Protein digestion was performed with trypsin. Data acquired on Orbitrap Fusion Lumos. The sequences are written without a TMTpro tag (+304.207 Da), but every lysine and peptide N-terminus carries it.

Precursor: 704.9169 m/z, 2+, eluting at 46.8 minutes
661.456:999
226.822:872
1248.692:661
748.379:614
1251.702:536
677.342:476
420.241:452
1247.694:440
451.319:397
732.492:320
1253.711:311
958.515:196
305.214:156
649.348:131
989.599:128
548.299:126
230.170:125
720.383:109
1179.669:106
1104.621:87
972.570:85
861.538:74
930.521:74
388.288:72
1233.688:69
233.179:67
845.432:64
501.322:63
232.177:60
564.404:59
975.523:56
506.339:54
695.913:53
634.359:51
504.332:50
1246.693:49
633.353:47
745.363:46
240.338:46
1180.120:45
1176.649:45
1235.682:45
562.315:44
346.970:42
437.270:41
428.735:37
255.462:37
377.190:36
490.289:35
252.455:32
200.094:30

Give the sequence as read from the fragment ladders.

Precursor neutral mass is 1407.819 Da (m/z 704.9169, charge state 2+).

The y ladder begins at 19.018 (water plus a proton) and is read from the C-terminus:
y1 451.319: +432.301 = K(+304.21)
y2 564.404: +113.085 = L/I
y3 661.456: +97.052 = P
y4 732.492: +71.036 = A
y5 861.538: +129.046 = E
y6 989.599: +128.061 = Q
Mass difference, last y ion to MH+: 419.23 = D with the terminal +304.21

b series | from N-terminus | start H+ (1.007):
b1 420.241: +419.234 = D with the terminal +304.21
b2 548.299: +128.058 = Q
b3 677.342: +129.043 = E
b4 748.379: +71.037 = A
b5 845.432: +97.053 = P
b6 958.515: +113.083 = L/I
Remainder from the last b ion to MH+ minus water: 432.30 = K(+304.21)

It matches DQEAPLK, which is 1407.822 Da by calculation. The steps do not tell L from I, so the letters chosen there are not shown by the ladders.

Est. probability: 99%
Matched peaks: 305.214 is whole tag, 420.241 is b1, 451.319 is y1, 548.299 is b2, 564.404 is y2, 649.348 is a3, 661.456 is y3, 677.342 is b3, 695.913 is p-H2O++, 720.383 is a4, 732.492 is y4, 748.379 is b4, 845.432 is b5, 861.538 is y5, 930.521 is a6, 958.515 is b6, 972.570 is y6-NH3, 989.599 is y6